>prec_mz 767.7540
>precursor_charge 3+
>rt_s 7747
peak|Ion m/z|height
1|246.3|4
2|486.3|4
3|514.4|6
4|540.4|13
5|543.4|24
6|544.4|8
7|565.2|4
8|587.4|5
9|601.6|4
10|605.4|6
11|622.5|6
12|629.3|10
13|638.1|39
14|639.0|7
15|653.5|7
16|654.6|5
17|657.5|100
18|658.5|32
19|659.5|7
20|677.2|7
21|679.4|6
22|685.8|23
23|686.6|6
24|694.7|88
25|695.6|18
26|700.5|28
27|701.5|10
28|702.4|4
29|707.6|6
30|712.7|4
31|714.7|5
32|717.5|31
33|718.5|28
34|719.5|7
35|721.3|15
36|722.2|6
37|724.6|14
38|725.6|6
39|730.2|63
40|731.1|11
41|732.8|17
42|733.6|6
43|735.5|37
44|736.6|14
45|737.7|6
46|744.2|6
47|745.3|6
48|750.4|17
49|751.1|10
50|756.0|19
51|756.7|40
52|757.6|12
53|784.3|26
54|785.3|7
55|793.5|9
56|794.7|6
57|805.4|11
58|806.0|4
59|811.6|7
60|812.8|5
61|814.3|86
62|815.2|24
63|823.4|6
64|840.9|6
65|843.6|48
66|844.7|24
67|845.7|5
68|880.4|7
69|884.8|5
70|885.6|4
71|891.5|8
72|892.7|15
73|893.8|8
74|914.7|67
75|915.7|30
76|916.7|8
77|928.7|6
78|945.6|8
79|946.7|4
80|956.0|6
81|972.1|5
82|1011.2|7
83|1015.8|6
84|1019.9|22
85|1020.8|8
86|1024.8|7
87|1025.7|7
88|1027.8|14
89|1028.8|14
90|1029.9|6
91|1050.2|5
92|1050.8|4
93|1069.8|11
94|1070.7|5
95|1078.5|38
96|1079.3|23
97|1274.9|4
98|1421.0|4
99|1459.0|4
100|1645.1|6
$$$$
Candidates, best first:
1. (cam)-QSTFTLPLSNQLASVNPSLVK | about even, 50%
Precursor neutral mass: 2300.240 Da
Assigned peaks: 246.3 = y2; 514.4 = y10++; 543.4 = y5; 544.4 = y5 13C; 605.4 = b5-NH3; 622.5 = b5; 638.1 = b11++; 657.5 = y6; 658.5 = y6 13C; 685.8 = b12-H2O++; 694.7 = b12++; 717.5 = b6-H2O; 730.2 = b13++; 735.5 = b6; 736.6 = b6 13C; 756.7 = y7; 757.6 = y7 13C; 784.3 = y15++; 814.3 = b15-H2O++; 843.6 = y8; 844.7 = y8 13C; 914.7 = y9; 915.7 = y9 13C; 945.6 = b8; 946.7 = b8 13C; 972.1 = b18++; 1019.9 = b19-H2O++; 1027.8 = y10; 1078.5 = b20++; 1274.9 = b11; 1459.0 = b13; 1645.1 = b15

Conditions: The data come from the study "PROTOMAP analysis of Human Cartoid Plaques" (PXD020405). The biological material was derived from Homo sapiens. The sample: material: carotid atherosclerotic plaque tissue; clinical group: carotid atherosclerosis; method: SDS-PAGE in-gel tryptic digest, label-free LC-MS/MS; fraction: gel band 1. Enzyme: trypsin. Fragmented by CID. Low-resolution MS/MS; allow 0.5 m/z on fragment masses.